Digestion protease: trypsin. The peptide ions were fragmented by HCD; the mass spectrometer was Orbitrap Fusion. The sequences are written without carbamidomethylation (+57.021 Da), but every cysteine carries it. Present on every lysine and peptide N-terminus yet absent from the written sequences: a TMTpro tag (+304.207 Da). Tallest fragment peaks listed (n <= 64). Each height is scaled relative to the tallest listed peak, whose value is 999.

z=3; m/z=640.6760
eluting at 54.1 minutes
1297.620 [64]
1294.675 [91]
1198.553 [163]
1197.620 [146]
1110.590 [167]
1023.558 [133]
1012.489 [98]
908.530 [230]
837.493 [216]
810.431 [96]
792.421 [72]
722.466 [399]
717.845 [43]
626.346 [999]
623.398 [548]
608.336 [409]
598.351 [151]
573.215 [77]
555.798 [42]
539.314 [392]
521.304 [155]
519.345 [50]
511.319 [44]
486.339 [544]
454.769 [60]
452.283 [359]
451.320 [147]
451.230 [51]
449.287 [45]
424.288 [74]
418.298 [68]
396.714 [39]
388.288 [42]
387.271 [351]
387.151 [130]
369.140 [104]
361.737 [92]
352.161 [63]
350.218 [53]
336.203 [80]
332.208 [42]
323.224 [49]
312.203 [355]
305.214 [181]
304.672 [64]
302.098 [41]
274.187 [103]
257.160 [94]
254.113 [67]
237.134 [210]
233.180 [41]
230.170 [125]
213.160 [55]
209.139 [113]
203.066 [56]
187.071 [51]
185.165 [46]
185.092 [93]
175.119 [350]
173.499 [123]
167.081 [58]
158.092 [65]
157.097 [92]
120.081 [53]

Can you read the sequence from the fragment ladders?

For the precursor at m/z 640.6760 in charge state 3+, the neutral mass is 1919.006 Da.

The y ions, taken from the C-terminus, build up from water plus a proton (19.018):
y1 175.119: +156.101 = R
y2 274.187: +99.068 = V
y3 387.271: +113.084 = L/I
y4 486.339: +99.068 = V
y5 623.398: +137.059 = H
y6 722.466: +99.068 = V
y7 837.493: +115.027 = D
y8 908.530: +71.037 = A
y9 1023.558: +115.028 = D
y10 1110.590: +87.032 = S
y11 1197.620: +87.030 = S
y12 1294.675: +97.055 = P
Step from the last y ion to MH+: 625.34 = unidentified residues

b ions: N-terminus first, starting mass one proton (1.007):
b1 452.283: +451.276 = F with the terminal +304.21
b2 539.314: +87.031 = S
b3 626.346: +87.032 = S
b5 810.431: +184.085 = perhaps P + S (order unknown)
b7 1012.489: +202.058 = perhaps A + M, or D + S (order unknown)
b(n) 1198.553: +186.064 = perhaps W, or A + D, or E + G (order unknown)
b(n) 1297.620: +99.067 = V

The peptide comes out as FSSPSSDADVHVLVR, calculated mass 1919.007 Da. Caveat: nothing in these steps tells L from I.

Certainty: 0.99
Fragment ions: 175.119 y1+, 274.187 y2+, 387.271 y3+, 486.339 y4+, 623.398 y5+, 312.203 y5++, 722.466 y6+, 361.737 y6++, 837.493 y7+, 908.530 y8+, 454.769 y8++, 1023.558 y9+, 1110.590 y10+, 555.798 y10++, 1197.620 y11+, 1294.675 y12+, 452.283 b1+, 539.314 b2+, 626.346 b3+, 810.431 b5+, 1012.489 b7+, 1198.553 b9+, 1297.620 b10+, 717.845 b11++, 158.092 y1-NH3+, 257.160 y2-NH3+, 521.304 b2-H2O+, 608.336 b3-H2O+, 792.421 b5-H2O+, 424.288 a1+, 511.319 a2+, 598.351 a3+, 157.097 int(SP-CO), 167.081 int(SP-H2O), 185.092 int(SP), 185.165 int(VL-CO), 187.071 int(DA), 203.066 int(SD), 209.139 int(VH-CO), 213.160 int(VL), 237.134 int(VH), 302.098 int(DAD), 336.203 int(VHV), 350.218 int(HVL), 352.161 int(DVH), 387.151 int(PSSD), 449.287 int(VHVL), 451.230 int(DVHV), 573.215 int(PSSDAD), 120.081 imm. F, 305.214 tag ion